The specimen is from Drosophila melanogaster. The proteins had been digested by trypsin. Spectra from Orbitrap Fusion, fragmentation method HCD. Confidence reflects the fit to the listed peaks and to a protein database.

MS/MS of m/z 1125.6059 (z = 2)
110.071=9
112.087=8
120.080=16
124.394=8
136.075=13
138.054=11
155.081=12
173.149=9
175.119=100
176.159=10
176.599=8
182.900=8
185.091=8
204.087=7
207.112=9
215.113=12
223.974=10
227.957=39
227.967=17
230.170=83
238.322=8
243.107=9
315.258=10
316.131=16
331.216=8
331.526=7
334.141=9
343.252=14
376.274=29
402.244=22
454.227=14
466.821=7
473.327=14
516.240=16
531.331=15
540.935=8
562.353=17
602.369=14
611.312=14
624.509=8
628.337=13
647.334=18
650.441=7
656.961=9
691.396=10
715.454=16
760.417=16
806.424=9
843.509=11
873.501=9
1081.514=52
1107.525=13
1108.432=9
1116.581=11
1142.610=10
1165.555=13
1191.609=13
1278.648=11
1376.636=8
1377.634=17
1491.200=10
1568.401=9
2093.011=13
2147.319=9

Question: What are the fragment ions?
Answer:
| m/z | ion |
|---|---|
| 376.274 | y(1) +K(tmt) |
| 562.353 | y(2) +W |
| 691.396 | y(3) +E |
| 806.424 | y(4) +D |
| 1191.609 | y(8) |
| 1278.648 | y(9) +S |
| 343.252 | b(1) +(tmt)-L |
| 531.331 | b(3) +TS |
| 602.369 | b(4) +A |
| 715.454 | b(5) +L |
| 843.509 | b(6) +Q |
| 315.258 | a(1) |
| 230.170 | cleaved tag |

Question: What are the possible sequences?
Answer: (tmt)-LTSALQESTANVDEWK(tmt)
Confidence: almost certain, 99%
Runners-up: none

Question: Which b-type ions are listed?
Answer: b1, b3, b4, b5 and b6.

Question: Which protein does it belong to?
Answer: Homer, isoform E (homer, Q0E8S7), residues 265 to 280 (shared; other genes: 1).